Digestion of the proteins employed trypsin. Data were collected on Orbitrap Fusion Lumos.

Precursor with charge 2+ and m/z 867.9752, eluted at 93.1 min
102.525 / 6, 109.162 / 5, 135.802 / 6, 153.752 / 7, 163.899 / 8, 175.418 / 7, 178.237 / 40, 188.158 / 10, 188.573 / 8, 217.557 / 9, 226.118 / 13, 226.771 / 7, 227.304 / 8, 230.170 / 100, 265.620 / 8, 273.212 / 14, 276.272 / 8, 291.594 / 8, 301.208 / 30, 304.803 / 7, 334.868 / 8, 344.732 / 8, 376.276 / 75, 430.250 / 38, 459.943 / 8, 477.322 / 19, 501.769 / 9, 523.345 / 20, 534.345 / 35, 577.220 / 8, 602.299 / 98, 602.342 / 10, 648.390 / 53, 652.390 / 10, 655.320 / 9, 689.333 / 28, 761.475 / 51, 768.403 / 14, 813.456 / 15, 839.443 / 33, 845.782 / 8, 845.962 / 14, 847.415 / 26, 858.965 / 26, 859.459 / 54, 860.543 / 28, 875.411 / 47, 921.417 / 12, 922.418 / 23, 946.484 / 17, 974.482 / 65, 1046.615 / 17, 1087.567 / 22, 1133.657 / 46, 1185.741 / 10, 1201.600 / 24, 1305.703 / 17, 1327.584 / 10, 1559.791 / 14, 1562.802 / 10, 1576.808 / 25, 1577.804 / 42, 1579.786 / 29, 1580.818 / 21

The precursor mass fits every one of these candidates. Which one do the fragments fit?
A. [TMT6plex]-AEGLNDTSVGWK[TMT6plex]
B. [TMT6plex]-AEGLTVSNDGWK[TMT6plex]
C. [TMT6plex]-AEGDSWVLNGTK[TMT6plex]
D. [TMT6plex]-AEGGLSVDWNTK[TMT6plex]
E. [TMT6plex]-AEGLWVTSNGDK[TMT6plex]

Pick C, [TMT6plex]-AEGDSWVLNGTK[TMT6plex]. Series b and y, matched ions: 4 for A, 4 for B, 17 for C, 5 for D and 4 for E.

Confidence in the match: 99%
Explained peaks:
m/z 230.170: tag ion
m/z 273.212: a1
m/z 301.208: b1
m/z 376.276: y1
m/z 430.250: b2
m/z 477.322: y2
m/z 534.345: y3
m/z 602.299: b4
m/z 648.390: y4
m/z 689.333: b5
m/z 761.475: y5
m/z 847.415: a6
m/z 858.965: p-18^2
m/z 859.459: p-17^2
m/z 860.543: y6
m/z 875.411: b6
m/z 946.484: a7
m/z 974.482: b7
m/z 1046.615: y7
m/z 1087.567: b8
m/z 1133.657: y8
m/z 1201.600: b9
m/z 1305.703: y10